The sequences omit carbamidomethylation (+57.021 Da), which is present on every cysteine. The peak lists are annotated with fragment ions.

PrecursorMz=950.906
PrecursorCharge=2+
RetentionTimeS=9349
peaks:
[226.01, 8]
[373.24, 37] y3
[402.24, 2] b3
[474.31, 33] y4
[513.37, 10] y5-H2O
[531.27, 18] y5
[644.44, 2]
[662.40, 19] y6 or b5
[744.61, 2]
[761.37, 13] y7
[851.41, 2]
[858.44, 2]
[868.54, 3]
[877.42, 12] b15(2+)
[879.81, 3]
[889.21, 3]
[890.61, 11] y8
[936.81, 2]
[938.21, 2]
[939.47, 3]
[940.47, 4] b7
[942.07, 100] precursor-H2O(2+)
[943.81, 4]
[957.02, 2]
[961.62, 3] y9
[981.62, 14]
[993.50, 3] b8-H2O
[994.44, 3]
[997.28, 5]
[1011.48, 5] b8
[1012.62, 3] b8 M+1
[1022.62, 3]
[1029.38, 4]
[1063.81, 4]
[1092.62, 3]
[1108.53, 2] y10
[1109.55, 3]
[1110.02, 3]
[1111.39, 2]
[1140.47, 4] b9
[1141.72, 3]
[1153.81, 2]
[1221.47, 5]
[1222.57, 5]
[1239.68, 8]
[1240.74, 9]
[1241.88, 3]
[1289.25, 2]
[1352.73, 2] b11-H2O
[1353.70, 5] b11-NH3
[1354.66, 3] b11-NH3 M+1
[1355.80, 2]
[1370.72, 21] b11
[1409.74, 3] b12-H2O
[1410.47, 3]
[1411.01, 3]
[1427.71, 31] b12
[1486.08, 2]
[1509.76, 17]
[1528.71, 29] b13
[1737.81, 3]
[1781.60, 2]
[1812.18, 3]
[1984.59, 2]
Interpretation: TWNMEMFAEVMGTPKE
Probability: 99%
Modified residues: none; Elemental formula: C83H125N19O26S3; Intensity explained: 70%; Backbone bonds with an ion: 9 of 15; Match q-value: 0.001; Protein match: 6-oxocyclohex-1-ene-1-carbonyl-CoA hydratase (oah, A0A975BRH0); Residues: 366-381; Organism: Desulfonema magnum; Residues the ladder does not order: T1-N3, M4-M6, V10-M11, P14-K15

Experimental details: Origin (species): Desulfonema magnum str. Montpellier. Recorded for this sample: material: cells; medium: succinate; extract: whole-cell lysate, in-solution tryptic digest (shotgun). Digestion enzyme: trypsin. What were the spectra measured on? Bruker Daltonics amaZon series. Fragments were measured at unit resolution, so match them within 0.5 m/z.